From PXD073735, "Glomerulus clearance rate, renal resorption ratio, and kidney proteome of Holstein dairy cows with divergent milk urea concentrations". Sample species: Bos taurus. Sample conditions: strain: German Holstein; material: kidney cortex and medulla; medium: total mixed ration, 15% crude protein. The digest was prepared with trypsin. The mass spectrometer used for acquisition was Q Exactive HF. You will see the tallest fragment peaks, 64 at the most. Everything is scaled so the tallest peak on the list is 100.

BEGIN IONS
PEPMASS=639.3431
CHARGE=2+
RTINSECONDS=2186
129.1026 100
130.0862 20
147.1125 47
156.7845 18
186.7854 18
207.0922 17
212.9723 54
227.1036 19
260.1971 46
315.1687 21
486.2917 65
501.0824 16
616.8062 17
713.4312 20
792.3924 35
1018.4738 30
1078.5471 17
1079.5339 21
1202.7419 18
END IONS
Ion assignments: 147.11 is y1, 260.20 is y2, 486.29 is y4, 713.43 is y7, 1078.55 is y10, 315.17 is b3, 792.39 is b8, 1018.47 is b10, 129.10 is y1-18, 130.09 is y1-17, 227.10 is int(PE)
Putative peptide: KADSYGAVPELK
Reliability: 99%
Chemical formula: C57H92N14O19; Precursor error: +4.2 ppm; Backbone bonds with an ion: 6 of 11; Protein: Hydroxysteroid dehydrogenase-like protein 2 (HSDL2, A4FUZ6); Organism: Bos taurus; Neutral mass: 1276.672 Da; Order not shown by the fragments: K1-A2, S4-Y5, G6-V8, P9-E10